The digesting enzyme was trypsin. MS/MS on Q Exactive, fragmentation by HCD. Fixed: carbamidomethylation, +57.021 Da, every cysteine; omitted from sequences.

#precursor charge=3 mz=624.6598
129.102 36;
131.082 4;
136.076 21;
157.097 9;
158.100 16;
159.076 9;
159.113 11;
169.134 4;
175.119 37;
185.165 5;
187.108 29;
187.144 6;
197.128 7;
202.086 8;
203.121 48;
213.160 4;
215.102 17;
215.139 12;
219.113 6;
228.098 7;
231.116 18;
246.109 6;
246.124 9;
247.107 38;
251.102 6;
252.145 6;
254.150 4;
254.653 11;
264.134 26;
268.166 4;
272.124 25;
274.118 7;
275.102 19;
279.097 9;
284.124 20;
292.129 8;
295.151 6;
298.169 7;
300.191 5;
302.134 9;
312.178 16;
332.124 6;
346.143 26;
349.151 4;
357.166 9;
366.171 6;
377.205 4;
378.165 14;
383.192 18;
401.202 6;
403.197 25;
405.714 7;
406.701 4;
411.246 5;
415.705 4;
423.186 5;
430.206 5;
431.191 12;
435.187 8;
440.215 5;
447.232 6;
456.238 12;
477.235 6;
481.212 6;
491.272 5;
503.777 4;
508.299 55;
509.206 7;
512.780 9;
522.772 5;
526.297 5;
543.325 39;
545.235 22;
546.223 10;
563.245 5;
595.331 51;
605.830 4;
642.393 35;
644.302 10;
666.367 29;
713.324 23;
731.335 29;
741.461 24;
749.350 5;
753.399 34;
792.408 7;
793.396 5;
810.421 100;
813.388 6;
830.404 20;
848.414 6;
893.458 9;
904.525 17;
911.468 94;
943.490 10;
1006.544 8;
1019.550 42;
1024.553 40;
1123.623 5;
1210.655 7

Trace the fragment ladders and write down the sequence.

The precursor sits at m/z 624.6598 with charge 3+, so the neutral mass is 1870.958 Da.

y series, reading in from the C-terminus, initial value water plus a proton (19.018):
y1 175.119: +156.101 = R
y2 312.178: +137.059 = H
y3 411.246: +99.068 = V
y4 508.299: +97.053 = P
y5 595.331: +87.032 = S
y6 666.367: +71.036 = A
y7 753.399: +87.032 = S
y8 810.421: +57.022 = G
y9 911.468: +101.047 = T
y10 1024.553: +113.085 = L/I
y11 1123.623: +99.070 = V
y12 1210.655: +87.032 = S
MH+ - last y ion: 661.31 = an open gap

The b series goes from the N-terminus, and its starting value is a proton (1.007):
b2 292.129: +291.122 = possibly Q + Y (order not shown)
b3 349.151: +57.022 = G
b5 563.245: +214.094 = possibly D + V (order not shown)
b7 749.350: +186.105 = possibly S + V (order not shown)
b8 848.414: +99.064 = V

Given the precursor mass, the b ion at 563.245 and the y ion at 1210.655 break bonds that are 99.07 apart: V

The steps fix (291.122 Da)G(214.094 Da)VSVLTGSASPVHR, where a mass stands for residues that they leave open. I and L are not distinguished.

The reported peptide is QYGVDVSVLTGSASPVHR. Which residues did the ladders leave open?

The gap of 291.122 is QY, calculated 291.122.
The gap of 214.094 is VD, calculated 214.095.
Its calculated mass is 1870.954 Da, and the precursor gives 1870.958.

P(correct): 0.99
Fragment ions: 175.119 is y1; 312.178 is y2; 411.246 is y3; 508.299 is y4; 254.653 is y4++; 595.331 is y5; 298.169 is y5++; 666.367 is y6; 753.399 is y7; 377.205 is y7++; 810.421 is y8; 405.714 is y8++; 911.468 is y9; 456.238 is y9++; 1024.553 is y10; 512.780 is y10++; 1123.623 is y11; 1210.655 is y12; 605.830 is y12++; 292.129 is b2; 349.151 is b3; 563.245 is b5; 749.350 is b7; 848.414 is b8; 295.151 is y2-NH3; 491.272 is y4-NH3; 792.408 is y8-H2O; 793.396 is y8-NH3; 893.458 is y9-H2O; 447.232 is y9-H2O++; 1006.544 is y10-H2O; 503.777 is y10-H2O++; 274.118 is b2-H2O; 275.102 is b2-NH3; 332.124 is b3-NH3; 430.206 is b4-H2O; 431.191 is b4-NH3; 545.235 is b5-H2O; 546.223 is b5-NH3; 644.302 is b6-H2O; 731.335 is b7-H2O; 830.404 is b8-H2O; 943.490 is b9-H2O; 264.134 is a2; 129.102 is internal-GV-CO; 131.082 is internal-TG-CO; 157.097 is internal-GV; 159.076 is internal-TG; 159.113 is internal-VS-CO; 169.134 is internal-PV-CO; 185.165 is internal-VL-CO; 187.108 is internal-VS; 187.144 is internal-LT-CO; 197.128 is internal-PV; 213.160 is internal-VL; 215.102 is internal-VD; 215.139 is internal-LT; 228.098 is internal-TGS-H2O; 246.109 is internal-TGS; 272.124 is internal-GVD; 284.124 is internal-DVS-H2O; 300.191 is internal-SVL; 302.134 is internal-DVS; 401.202 is internal-VDVS; 435.187 is internal-YGVD; 136.076 is immonium Y
Probably co-isolated: MVDYVVPTGIR/2 at m/z 625.34, with 231.116 is b2; 346.143 is b3; 509.206 is b4; 543.325 is y5; 642.393 is y6; 741.461 is y7; 904.525 is y8; 1019.550 is y9